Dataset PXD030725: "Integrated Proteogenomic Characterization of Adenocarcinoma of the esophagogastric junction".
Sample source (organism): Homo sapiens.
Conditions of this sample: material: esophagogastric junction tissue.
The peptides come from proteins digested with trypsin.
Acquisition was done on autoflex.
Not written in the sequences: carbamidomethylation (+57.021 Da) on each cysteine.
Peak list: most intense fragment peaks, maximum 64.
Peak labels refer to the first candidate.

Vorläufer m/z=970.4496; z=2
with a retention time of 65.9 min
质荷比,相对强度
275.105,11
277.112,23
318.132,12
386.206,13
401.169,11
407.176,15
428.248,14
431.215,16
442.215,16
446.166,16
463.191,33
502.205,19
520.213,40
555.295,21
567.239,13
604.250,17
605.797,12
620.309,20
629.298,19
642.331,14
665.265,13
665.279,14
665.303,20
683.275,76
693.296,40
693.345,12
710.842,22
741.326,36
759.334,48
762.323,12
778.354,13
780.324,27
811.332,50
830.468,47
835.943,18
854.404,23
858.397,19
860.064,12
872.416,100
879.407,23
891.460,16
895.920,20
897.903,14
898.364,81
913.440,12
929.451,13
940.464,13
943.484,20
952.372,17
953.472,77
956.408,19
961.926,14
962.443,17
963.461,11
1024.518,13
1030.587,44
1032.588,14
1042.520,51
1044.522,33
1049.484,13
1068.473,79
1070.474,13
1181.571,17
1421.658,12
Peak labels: 277.112 = y3 +SGN, 463.191 = y4 +W, 520.213 = y5 +G, 683.275 = y6 +Y, 811.332 = y7 +Q, 898.364 = y8 +S, 1068.473 = y10 +VA, 1181.571 = y11 +L, 431.215 = b4, 759.334 = b7 +PCA, 872.416 = b8 +L, 1042.520 = b10 +VA, 446.166 = y4-NH3, 502.205 = y5-H2O, 665.265 = y6-H2O, 952.372 = y9-NH3, 741.326 = b7-H2O, 854.404 = b8-H2O, 953.472 = b9-H2O, 1024.518 = b10-H2O, 961.926 = precursor-NH3++
Shortlist:
1. LTESPCALVASQYGWSGN (99%)
Chemical formula: C84H126N22O29S; Precursor error: +3.3 ppm; Share of listed intensity explained: 52%; Backbone bonds with an ion: 9 of 17; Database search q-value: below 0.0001; Precursor neutral mass: 1938.885 Da; Cleavage: one end was not made by the enzyme; Residues the ladder does not order: L1-S4, P5-A7, V9-A10, S16-N18